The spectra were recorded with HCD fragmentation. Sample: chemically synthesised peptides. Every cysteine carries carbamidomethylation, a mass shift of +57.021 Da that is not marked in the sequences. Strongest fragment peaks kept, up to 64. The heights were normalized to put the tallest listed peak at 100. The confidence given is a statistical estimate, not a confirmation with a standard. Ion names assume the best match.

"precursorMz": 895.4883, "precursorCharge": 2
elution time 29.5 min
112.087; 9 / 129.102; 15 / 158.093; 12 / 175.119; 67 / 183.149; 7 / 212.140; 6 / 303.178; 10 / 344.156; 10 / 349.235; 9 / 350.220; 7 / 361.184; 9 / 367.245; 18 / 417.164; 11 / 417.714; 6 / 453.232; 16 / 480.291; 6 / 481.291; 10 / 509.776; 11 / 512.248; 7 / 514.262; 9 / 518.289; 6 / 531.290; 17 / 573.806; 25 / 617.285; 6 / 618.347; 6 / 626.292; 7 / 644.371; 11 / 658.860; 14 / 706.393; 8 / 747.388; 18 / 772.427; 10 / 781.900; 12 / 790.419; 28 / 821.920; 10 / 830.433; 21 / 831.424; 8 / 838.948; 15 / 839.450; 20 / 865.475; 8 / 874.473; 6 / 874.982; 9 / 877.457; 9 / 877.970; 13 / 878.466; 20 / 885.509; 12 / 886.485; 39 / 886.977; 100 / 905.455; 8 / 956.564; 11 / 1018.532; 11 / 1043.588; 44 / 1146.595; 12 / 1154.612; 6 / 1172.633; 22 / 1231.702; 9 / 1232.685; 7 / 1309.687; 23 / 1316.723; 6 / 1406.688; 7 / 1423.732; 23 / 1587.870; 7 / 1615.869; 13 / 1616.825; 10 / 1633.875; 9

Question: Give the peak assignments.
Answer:
ion	m/z
y_1+	175.119
y_3+	361.184
y_5+	531.290
y_6+	644.371
y_7+	772.427
y_8+	885.509
y_9+	956.564
y_10+	1043.588
y_11+	1172.633
y_12+	1309.687
y_13+	1423.732
y_14++	790.419
y_15++	838.948
b_3+	367.245
b_4+	481.291
b_5+	618.347
b_6+	747.388
b_8+	905.455
b_8++	453.232
b_9+	1018.532
b_9++	509.776
b_10+	1146.595
b_10++	573.806
b_12+	1316.723
b_12++	658.860
b_15+	1615.869
y_1-NH3+	158.093
y_3-NH3+	344.156
y_5-NH3+	514.262
y_11-H2O+	1154.612
y_13-NH3+	1406.688
y_14-NH3++	781.900
y_15-NH3++	830.433
b_3-H2O+	349.235
b_3-NH3+	350.220
b_13-H2O++	706.393
a_2+	183.149
a_15+	1587.870
precursor-H2O++	886.485
precursor-NH3++	886.977
Imm-R-NH3	112.087
y_15++ 13C	839.450

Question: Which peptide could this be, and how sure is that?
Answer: LPRNHESALQLGLGER
Conf.: secure